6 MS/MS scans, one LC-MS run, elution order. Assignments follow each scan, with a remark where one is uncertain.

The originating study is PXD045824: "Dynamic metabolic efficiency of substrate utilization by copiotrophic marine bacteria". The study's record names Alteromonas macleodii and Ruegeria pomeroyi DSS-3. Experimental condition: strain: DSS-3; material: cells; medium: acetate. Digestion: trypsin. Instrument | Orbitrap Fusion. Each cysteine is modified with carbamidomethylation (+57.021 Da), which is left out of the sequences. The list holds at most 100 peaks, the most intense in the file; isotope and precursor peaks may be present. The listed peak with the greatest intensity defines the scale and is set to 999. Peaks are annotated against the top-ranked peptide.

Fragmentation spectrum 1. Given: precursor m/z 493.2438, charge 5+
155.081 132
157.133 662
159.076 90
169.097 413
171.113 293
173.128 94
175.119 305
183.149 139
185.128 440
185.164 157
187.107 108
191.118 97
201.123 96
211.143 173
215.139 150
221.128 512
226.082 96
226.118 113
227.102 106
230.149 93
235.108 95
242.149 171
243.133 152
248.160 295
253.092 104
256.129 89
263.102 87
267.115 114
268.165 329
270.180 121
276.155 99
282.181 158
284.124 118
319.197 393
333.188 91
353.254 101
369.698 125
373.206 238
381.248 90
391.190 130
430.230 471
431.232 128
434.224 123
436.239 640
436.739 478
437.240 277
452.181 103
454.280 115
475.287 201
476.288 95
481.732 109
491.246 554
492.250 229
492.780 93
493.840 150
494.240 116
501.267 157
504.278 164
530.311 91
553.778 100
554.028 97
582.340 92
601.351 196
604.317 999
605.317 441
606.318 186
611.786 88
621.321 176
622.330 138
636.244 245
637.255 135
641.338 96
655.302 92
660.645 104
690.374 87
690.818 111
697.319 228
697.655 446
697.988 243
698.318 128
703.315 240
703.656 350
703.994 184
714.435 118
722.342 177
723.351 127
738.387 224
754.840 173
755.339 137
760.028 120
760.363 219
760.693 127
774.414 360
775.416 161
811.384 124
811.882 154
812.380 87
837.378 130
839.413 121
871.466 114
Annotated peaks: {"175.119": "y1+ +R", "504.278": "y4+ +LSE", "641.338": "y5+ +H", "738.387": "y6+ +P", "369.698": "y6++", "391.190": "b4+", "690.818": "b13++", "871.466": "y16-H2O++", "221.128": "a2+"}
Best match: TFAADHGLTTIDHAQAAPHLSER with an M+3 precursor 0.25; alternatively TFAADHGLTTIDHAQ[+0.9840]AAPHLSER with an M+2 precursor 0.15
The 1 Da shift has two readings: isotope or deamidation.
Measured neutral mass: 2461.183 Da (M+3 peak)

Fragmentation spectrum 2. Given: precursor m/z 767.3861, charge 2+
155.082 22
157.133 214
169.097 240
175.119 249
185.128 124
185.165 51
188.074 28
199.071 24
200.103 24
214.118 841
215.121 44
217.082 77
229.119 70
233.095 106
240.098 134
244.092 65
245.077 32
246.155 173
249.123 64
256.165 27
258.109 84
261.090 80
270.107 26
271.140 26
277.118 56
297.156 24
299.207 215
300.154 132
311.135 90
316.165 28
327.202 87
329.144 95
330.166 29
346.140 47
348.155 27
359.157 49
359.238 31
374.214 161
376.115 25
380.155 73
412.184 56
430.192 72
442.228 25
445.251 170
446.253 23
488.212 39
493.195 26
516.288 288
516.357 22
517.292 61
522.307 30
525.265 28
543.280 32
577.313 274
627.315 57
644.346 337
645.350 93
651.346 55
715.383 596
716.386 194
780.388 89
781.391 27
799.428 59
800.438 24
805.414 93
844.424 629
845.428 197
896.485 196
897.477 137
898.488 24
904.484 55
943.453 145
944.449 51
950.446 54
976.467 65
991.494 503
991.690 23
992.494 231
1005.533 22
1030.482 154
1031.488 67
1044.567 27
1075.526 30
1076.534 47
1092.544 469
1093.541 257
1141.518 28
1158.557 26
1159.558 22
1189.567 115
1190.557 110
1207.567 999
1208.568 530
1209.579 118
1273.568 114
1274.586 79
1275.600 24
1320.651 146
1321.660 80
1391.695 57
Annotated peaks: {"175.119": "y1+ +R", "246.155": "y2+ +A", "374.214": "y3+ +Q", "445.251": "y4+ +A", "516.288": "y5+ +A", "644.346": "y6+ +Q", "715.383": "y7+ +A", "844.424": "y8+ +E", "991.494": "y9+ +F", "1092.544": "y10+ +T", "1207.567": "y11+ +D", "1320.651": "y12+ +I", "1391.695": "y13+ +A", "214.118": "b3+ +AAA", "327.202": "b4+ +I", "442.228": "b5+ +D", "543.280": "b6+ +T", "627.315": "y6-NH3+", "1189.567": "y11-H2O+", "525.265": "b6-H2O+", "299.207": "a4+", "157.133": "int AI-CO", "185.128": "int AI", "199.071": "int DT-H2O", "200.103": "int AQ", "217.082": "int DT", "229.119": "int ID", "249.123": "int TF", "256.165": "int AAI", "271.140": "int AQA", "277.118": "int FE", "300.154": "int AID", "311.135": "int EAQ-H2O", "329.144": "int EAQ", "330.166": "int IDT", "348.155": "int FEA", "493.195": "int DTFE", "215.121": "b3+ 13C", "446.253": "y4+ 13C", "517.292": "y5+ 13C", "645.350": "y6+ 13C", "716.386": "y7+ 13C", "845.428": "y8+ 13C", "992.494": "y9+ 13C", "1093.541": "y10+ 13C", "1208.568": "y11+ 13C", "1209.579": "y11+ 13C2", "1321.660": "y12+ 13C"}
Best match: AAAIDTFEAQAAQAR 0.99
Intensity explained: 72%
Bond coverage: 13 of 14
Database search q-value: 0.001
Protein: 3-isopropylmalate dehydratase small subunit (leuD, Q5LX07)
Measured neutral mass: 1532.758 Da
Stretches of unproven order: none

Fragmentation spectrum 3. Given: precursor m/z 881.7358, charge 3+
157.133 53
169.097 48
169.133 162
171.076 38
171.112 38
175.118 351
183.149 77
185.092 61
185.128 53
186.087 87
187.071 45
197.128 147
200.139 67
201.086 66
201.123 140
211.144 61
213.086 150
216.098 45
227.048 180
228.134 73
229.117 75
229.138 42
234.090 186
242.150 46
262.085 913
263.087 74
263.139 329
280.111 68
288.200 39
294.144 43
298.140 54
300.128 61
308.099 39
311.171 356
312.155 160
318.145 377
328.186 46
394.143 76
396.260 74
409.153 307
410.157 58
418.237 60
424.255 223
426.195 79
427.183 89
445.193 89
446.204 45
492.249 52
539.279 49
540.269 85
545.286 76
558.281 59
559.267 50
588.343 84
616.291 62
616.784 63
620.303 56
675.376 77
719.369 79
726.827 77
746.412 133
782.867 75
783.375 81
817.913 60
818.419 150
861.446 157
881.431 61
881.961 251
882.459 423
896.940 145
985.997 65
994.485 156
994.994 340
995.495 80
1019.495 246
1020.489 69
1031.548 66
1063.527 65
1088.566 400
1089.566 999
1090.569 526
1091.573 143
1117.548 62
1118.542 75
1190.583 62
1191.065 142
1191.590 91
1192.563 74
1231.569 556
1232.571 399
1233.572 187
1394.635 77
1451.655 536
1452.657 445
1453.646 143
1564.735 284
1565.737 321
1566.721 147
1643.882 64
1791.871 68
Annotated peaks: {"175.118": "y1+ +R", "492.249": "y4+ +STE", "620.303": "y5+ +Q", "719.369": "y6+ +V", "1019.495": "y8+ +HY", "1231.569": "y10+ +PD", "616.291": "y10++", "1394.635": "y11+ +Y", "1451.655": "y12+ +G", "1564.735": "y13+ +I", "782.867": "y13++", "1791.871": "y15+ +NI", "994.485": "y17++ +PV", "1117.548": "y19++ +MD", "1191.065": "y20++ +F", "262.085": "b2+ +TC", "409.153": "b3+ +F", "985.997": "y17-NH3++", "234.090": "a2+", "311.171": "int PVN", "312.155": "int DPV", "318.145": "int GYP", "394.143": "int FMD", "424.255": "int PVNI", "426.195": "int DPVN", "263.087": "b2+ 13C", "410.157": "b3+ 13C", "783.375": "y13++ 13C", "994.994": "y17++ 13C", "995.495": "y17++ 13C2", "1232.571": "y10+ 13C", "1233.572": "y10+ 13C2", "1452.657": "y12+ 13C", "1565.737": "y13+ 13C"}
Best match: TCFMDPVNIIGYPDHYVQSTER with an M+1 precursor 0.95
Intensity explained: 49%
Bond coverage: 13 of 21
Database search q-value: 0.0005
Protein: Ectoine hydrolase (doeA, Q5LUB4)
Measured neutral mass: 2642.186 Da (M+1 peak)
Stretches of unproven order: T1-C2, M4-D5, P6-V7, N8-I9, P13-D14, H15-Y16, S19-E21

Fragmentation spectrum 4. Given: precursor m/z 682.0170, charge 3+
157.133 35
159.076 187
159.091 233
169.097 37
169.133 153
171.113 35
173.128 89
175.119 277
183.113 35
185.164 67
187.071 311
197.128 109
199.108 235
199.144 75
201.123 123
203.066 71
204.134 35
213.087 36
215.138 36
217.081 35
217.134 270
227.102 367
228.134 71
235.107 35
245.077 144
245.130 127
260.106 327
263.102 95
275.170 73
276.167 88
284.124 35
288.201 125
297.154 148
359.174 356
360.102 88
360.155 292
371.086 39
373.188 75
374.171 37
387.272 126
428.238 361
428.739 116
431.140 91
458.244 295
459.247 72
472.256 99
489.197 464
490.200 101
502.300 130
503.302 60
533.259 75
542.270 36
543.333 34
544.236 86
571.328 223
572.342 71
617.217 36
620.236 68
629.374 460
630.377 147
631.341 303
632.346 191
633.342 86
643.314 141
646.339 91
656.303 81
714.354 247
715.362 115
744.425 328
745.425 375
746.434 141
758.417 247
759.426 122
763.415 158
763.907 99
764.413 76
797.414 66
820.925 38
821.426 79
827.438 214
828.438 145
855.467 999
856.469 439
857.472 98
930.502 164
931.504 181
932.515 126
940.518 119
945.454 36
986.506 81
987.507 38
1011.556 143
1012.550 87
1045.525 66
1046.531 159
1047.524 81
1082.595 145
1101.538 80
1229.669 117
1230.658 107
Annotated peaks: {"175.119": "y1+ +R", "276.167": "y2+ +T", "542.270": "y4+ +HE", "643.314": "y5+ +T", "714.354": "y6+ +A", "827.438": "y7+ +L", "940.518": "y8+ +L", "1011.556": "y9+ +A", "1082.595": "y10+ +A", "1229.669": "y11+ +F", "763.415": "y14++ +PAQ", "820.925": "y15++ +D", "986.506": "y18++ +SPF", "159.076": "b2+ +AS", "228.134": "a3+", "715.362": "y6+ 13C", "821.426": "y15++ 13C", "828.438": "y7+ 13C", "1012.550": "y9+ 13C"}
Best match: ASPFDPAQFAALLATHETR with an M+1 precursor 0.99
Intensity explained: 17%
Bond coverage: 14 of 18
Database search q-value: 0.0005
Protein: Uncharacterized protein (SPO2754, Q5LPU5)
Measured neutral mass: 2043.029 Da (M+1 peak)
Stretches of unproven order: P3-F4, P6-Q8, H16-E17

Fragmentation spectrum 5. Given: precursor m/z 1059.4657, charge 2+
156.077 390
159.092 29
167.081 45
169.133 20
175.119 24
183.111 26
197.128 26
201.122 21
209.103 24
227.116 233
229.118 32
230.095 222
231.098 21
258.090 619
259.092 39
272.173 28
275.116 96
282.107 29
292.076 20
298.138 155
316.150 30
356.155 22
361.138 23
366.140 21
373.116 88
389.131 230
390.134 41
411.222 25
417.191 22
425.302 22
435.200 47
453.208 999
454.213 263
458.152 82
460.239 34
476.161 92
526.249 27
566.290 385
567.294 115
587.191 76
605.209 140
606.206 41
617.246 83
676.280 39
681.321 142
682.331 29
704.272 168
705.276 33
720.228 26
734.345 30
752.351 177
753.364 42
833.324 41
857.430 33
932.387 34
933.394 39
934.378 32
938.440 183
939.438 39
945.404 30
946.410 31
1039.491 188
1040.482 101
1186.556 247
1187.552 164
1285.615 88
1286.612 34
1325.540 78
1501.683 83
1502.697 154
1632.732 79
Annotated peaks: {"156.077": "y1+ +H", "227.116": "y2+ +A", "356.155": "y3+ +E", "453.208": "y4+ +P", "566.290": "y5+ +L", "681.321": "y6+ +D", "752.351": "y7+ +A", "938.440": "y8+ +W", "1039.491": "y9+ +T", "1186.556": "y10+ +F", "1285.615": "y11+ +V", "1501.683": "y13+ +SE", "1632.732": "y14+ +M", "945.404": "y16++ +PC", "229.118": "b2+ +LD", "617.246": "b5+ +PCM", "704.272": "b6+ +S", "833.324": "b7+ +E", "932.387": "b8+ +V", "209.103": "y2-H2O+", "435.200": "y4-H2O+", "734.345": "y7-H2O+", "201.122": "a2+", "676.280": "a6+", "230.095": "int PC-CO", "258.090": "int PC", "292.076": "int CM", "298.138": "int PEA", "316.150": "int SEV", "373.116": "int DPC", "389.131": "int PCM", "411.222": "int LPEA", "476.161": "int PCMS", "605.209": "int PCMSE", "159.092": "imm. W", "231.098": "int PC-CO 13C", "259.092": "int PC 13C", "390.134": "int PCM 13C", "454.213": "y4+ 13C", "567.294": "y5+ 13C", "606.206": "int PCMSE 13C", "705.276": "b6+ 13C", "933.394": "b8+ 13C", "939.438": "y8+ 13C", "1187.552": "y10+ 13C", "1286.612": "y11+ 13C"}
Best match: LDPCMSEVFTWADLPEAH 0.99
Intensity explained: 85%
Bond coverage: 15 of 17
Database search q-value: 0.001
Protein: Crotonyl-CoA reductase (ccrA, Q5LXF6)
Measured neutral mass: 2116.917 Da
Stretches of unproven order: L1-D2, P3-C4

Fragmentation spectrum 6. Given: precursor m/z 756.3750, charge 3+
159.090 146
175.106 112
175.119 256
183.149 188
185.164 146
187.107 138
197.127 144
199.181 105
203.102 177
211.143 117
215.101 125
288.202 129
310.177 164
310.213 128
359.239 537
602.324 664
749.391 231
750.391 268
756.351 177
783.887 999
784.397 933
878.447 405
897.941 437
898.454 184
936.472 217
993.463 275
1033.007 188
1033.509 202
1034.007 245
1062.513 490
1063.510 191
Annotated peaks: {"175.119": "y1+ +R", "288.202": "y2+ +L", "359.239": "y3+ +A", "602.324": "y6+ +GAD", "749.391": "y7+ +F", "993.463": "y9+ +DE", "783.887": "y14++", "897.941": "y16++ +ID", "1033.007": "y19++ +GNV", "203.102": "b2+ +TT", "1062.513": "b10+", "175.106": "a2+", "183.149": "int PL-CO", "187.107": "int VD-CO", "211.143": "int PL", "215.101": "int VD", "1033.509": "y19++ 13C", "1034.007": "y19++ 13C2", "1063.510": "b10+ 13C"}
Best match: TTGNVIDPLEIVDEFGADALR, carrying a sodium ion in place of a proton (+21.982 Da) at an undetermined site 0.90
Protein: Valine--tRNA ligase (valS, Q5LP30)
Measured neutral mass: 2266.103 Da